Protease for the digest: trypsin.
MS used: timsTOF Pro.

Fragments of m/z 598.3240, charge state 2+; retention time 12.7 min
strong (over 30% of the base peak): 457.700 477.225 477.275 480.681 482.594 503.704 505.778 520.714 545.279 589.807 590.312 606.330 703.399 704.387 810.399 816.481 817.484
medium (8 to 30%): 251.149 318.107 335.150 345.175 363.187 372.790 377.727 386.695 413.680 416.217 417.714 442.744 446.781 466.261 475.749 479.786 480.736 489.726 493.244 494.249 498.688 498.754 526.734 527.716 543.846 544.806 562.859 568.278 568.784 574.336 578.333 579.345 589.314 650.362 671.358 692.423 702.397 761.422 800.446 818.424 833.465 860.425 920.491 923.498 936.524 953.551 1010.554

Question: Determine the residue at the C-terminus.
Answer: K, that is, lysine.

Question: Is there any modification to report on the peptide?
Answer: No, none to report.

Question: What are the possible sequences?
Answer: ANGHLLLNSEK (confidence 99%)

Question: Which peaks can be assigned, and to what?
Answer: 345.175 is y3-18, 363.187 is y3, 477.225 is y4, 477.275 is y8^2, 493.244 is b5, 505.778 is y9^2, 589.314 is prec-18^2, 589.807 is prec-17^2, 590.312 is y5, 606.330 is b6, 702.397 is b7-17, 703.399 is y6, 816.481 is y7, 833.465 is b8, 920.491 is b9, 936.524 is y8-17, 953.551 is y8, 1010.554 is y9

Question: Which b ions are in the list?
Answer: b5, b6, b8 and b9.

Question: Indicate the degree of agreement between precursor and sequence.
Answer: The theoretical value, m/z 598.3251, yields a relative error of -1.9 ppm.